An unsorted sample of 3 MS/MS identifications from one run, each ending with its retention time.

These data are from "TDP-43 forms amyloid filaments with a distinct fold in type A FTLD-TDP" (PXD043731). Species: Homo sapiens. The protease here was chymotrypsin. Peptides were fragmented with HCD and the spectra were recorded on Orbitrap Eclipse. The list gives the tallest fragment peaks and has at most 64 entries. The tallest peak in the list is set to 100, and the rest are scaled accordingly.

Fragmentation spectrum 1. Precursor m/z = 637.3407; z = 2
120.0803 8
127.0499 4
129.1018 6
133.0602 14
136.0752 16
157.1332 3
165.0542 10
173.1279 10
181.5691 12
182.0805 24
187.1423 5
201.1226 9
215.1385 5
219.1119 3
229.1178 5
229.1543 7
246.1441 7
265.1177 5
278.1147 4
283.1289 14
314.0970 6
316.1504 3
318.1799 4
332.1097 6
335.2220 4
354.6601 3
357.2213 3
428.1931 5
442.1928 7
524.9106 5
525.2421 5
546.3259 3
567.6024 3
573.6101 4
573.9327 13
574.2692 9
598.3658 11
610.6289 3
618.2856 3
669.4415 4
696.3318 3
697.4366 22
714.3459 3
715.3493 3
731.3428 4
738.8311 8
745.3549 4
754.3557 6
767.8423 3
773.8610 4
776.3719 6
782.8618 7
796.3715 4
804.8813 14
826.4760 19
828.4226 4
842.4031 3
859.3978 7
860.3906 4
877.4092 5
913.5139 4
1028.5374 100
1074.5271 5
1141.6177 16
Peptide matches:
#1 SLRQLVESDIN (confidence 99%)
Ion assignments: 133.0602 (y1); 173.1279 (a2); 201.1226 (b2); 229.1178 (y2-17); 246.1441 (y2); 314.0970 (ESD-18 internal); 316.1504 (VES internal); 332.1097 (ESD internal); 357.2213 (b3); 598.3658 (b5); 669.4415 (a6); 697.4366 (b6); 826.4760 (b7); 913.5139 (b8); 1028.5374 (b9); 1141.6177 (b10)
Retention time: 56.4 min

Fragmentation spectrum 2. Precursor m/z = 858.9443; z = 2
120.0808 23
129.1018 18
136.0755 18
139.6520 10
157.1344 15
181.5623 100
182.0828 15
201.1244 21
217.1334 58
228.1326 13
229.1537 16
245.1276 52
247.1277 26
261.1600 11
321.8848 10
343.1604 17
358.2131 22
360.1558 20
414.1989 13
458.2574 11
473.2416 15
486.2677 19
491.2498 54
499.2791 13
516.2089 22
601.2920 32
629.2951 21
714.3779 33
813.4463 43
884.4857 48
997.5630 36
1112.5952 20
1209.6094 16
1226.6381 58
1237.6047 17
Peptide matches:
#1 NSGKVDIVAINDPFID (confidence 98%)
Ion assignments: 120.0808 (imm(F)); 217.1334 (PF-28 internal); 228.1326 (IN internal); 245.1276 (PF internal); 247.1277 (y2); 261.1600 (FI internal); 343.1604 (IND internal); 358.2131 (PFI internal); 360.1558 (DPF internal); 414.1989 (AIND internal); 473.2416 (y4-18); 486.2677 (b5); 491.2498 (y4); 601.2920 (b6); 714.3779 (b7); 813.4463 (b8); 884.4857 (b9); 997.5630 (b10); 1209.6094 (b12-17); 1226.6381 (b12)
Retention time: 88.7 min

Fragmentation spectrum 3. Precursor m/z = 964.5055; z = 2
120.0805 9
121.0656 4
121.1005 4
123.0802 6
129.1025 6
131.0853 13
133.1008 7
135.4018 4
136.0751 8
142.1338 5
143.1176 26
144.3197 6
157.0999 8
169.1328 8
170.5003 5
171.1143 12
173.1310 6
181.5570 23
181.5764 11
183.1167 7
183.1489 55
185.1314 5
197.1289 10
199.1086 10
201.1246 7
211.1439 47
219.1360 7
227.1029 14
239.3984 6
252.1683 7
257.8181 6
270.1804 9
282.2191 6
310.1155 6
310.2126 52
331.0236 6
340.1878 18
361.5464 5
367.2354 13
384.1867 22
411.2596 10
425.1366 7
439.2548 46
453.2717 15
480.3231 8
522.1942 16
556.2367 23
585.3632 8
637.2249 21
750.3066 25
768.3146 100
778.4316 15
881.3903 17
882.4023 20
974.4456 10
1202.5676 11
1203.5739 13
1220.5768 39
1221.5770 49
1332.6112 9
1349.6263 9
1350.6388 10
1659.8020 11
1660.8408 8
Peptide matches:
#1 GIVPIVEPEILPDGDHDL (confidence 99%)
Ion assignments: 143.1176 (a2); 171.1143 (b2); 252.1683 (b3-18); 270.1804 (b3); 310.1155 (GDH internal); 310.2126 (IVP internal); 340.1878 (PEI internal); 367.2354 (b4); 384.1867 (y3); 439.2548 (PIVE internal); 453.2717 (PEIL internal); 480.3231 (b5); 522.1942 (PDGDH internal); 556.2367 (y5); 637.2249 (PDGDHD internal); 750.3066 (y7-18); 768.3146 (y7); 881.3903 (y8); 1202.5676 (y11-18); 1203.5739 (y11-18 M+1); 1220.5768 (y11); 1221.5770 (y11 M+1); 1349.6263 (y12); 1350.6388 (y12 M+1)
Retention time: 95.8 min